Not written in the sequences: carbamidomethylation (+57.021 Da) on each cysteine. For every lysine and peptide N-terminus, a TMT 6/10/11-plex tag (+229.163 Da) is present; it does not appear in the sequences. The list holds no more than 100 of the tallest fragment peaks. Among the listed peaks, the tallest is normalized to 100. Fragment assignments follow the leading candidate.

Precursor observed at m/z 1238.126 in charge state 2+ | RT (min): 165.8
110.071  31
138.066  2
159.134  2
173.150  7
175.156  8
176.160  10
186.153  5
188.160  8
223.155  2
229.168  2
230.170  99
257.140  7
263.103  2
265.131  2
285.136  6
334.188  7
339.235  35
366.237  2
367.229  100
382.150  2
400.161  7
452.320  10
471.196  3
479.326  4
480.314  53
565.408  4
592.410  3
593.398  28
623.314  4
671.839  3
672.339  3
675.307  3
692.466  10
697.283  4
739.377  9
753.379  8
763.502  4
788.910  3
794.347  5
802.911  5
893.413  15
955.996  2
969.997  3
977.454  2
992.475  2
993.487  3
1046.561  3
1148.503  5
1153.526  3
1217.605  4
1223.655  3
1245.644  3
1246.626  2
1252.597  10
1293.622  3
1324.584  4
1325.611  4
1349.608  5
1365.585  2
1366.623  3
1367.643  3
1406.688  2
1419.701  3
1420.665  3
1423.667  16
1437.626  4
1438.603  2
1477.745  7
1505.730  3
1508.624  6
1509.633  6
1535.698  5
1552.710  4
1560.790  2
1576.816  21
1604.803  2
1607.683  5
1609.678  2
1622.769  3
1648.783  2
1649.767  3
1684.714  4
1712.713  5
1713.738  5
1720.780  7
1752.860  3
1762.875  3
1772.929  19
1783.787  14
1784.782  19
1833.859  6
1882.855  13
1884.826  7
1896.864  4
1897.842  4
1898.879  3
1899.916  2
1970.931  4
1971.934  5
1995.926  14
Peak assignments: no assignments
Proposed peptides: no confident match

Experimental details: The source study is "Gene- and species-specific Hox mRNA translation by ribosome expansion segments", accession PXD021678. Sample: Mus musculus. Experimental condition: strain: C3H/10T1/2; material: cell lysate; extract: 4xS1m aptamer RNA pulldown, RNase A eluate. Proteins were subjected to digestion with trypsin. Instrument and fragmentation method: LTQ Orbitrap Elite, HCD.